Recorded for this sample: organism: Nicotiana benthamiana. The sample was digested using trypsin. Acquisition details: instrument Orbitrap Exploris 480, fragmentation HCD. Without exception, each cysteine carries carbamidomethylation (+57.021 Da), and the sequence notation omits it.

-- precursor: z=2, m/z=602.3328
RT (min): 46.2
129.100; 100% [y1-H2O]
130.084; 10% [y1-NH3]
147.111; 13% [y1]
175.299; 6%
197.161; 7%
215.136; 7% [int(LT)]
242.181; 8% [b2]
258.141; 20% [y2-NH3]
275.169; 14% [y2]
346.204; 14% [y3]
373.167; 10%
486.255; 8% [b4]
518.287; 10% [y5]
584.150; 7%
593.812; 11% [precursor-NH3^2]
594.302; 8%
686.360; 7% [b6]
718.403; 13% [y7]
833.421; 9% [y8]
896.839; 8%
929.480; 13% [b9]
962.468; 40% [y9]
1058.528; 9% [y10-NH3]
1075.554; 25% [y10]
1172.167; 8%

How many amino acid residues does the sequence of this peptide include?
Residues: 11.

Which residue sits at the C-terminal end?
Lysine [K].

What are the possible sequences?
KLEDSLTAAQK (99%)

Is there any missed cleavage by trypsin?
Yes; the enzyme missed 1, after K1.

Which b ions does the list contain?
b2, b4, b6 and b9.

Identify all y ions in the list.
y1, y2, y3, y5, y7, y8, y9 and y10.